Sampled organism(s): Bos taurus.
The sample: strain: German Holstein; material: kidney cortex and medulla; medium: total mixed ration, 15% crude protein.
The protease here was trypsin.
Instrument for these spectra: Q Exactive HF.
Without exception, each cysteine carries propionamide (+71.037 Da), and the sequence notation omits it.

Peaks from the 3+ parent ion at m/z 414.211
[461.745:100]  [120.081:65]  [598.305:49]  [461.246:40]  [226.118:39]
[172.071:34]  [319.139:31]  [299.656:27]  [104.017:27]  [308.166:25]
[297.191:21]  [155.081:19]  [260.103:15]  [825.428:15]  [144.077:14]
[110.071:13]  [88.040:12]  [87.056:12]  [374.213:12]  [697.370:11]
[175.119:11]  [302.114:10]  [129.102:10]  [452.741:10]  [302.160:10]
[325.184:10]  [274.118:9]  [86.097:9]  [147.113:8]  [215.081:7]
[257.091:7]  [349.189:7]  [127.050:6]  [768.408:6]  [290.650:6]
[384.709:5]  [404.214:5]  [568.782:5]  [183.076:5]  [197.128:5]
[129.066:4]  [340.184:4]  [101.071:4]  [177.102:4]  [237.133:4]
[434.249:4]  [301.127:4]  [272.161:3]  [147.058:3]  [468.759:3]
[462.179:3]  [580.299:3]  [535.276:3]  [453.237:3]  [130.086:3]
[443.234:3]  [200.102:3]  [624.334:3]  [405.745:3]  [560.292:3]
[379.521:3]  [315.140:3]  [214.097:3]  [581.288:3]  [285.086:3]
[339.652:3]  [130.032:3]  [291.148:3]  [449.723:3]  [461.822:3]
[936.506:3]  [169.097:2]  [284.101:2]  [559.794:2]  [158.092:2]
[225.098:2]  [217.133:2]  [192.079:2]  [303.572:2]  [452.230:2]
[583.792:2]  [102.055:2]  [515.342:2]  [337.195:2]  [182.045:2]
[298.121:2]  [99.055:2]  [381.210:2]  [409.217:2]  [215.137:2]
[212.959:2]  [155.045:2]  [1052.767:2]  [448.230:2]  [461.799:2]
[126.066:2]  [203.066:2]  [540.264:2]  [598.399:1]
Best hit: NGFPGAVHSGAAR
Reliability: very high
Modified residues: none
Bonds covered: 9 of 12
Species: Bos taurus
Measured neutral mass: 1239.611 Da
Ions assigned:
ion	m/z
y10++	461.745
Imm-F	120.081
y6	598.305
y5	461.246
internal-PGA	226.118
b2	172.071
b3	319.139
y6++	299.656
y10+++	308.166
internal-PG	155.081
y9	825.428
a2	144.077
Imm-H	110.071
a1	87.056
y4	374.213
y7	697.370
y1	175.119
b3-NH3	302.114
y10-H2O++	452.741
internal-PGAV	325.184
y7++	349.189
y8	768.408
y6-H2O++	290.650
y8++	384.709
y9-H2O++	404.214
internal-GA	129.066
y7-H2O++	340.184
internal-GA-CO	101.071
internal-VH	237.133
b3-H2O	301.127
y6-H2O	580.299
y11++	535.276
y10-NH3++	453.237
y5-H2O	443.234
internal-GAA	200.102
a3	291.148
y1-NH3	158.092
internal-HS	225.098
b2-NH3	155.045